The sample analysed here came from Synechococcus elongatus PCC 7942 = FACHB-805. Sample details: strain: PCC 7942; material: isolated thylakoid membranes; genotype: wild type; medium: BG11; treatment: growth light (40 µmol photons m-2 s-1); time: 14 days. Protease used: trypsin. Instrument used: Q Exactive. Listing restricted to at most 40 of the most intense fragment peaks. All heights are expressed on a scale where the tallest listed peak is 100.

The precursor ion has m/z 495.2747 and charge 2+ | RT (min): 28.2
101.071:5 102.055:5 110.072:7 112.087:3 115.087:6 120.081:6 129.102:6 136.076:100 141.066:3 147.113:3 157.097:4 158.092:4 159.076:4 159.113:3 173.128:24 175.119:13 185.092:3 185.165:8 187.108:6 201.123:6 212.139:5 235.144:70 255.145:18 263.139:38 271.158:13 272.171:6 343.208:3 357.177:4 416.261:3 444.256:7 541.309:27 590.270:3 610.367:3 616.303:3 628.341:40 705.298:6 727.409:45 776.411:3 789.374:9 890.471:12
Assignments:
- y1 +R, 175.119
- y2 +P, 272.171
- y3 +A, 343.208
- y4 +T, 444.256
- y5 +P, 541.309
- y5^2+, 271.158
- y6 +S, 628.341
- y7 +V, 727.409
- y8 +Y, 890.471
- b2 +VY, 263.139
- y1-NH3, 158.092
- y2-NH3, 255.145
- a2, 235.144
- internal-SP-CO, 157.097
- internal-VS-CO, 159.113
- internal-SP, 185.092
- internal-VS, 187.108
- internal-SPTA, 357.177
- immonium R-NH3, 112.087
- immonium Y, 136.076
Assignment: VYVSPTAPR, probability 99%
Modified residues: none
Chemical formula: C45H72N12O13
Mass error: +0.7 ppm
Share of listed intensity explained: 78%
Cleavages seen: 8 of 8
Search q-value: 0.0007
Taxon: Synechococcus elongatus
Measured neutral mass: 988.535 Da
Termini: one end was not made by the enzyme
Stretches of unproven order: none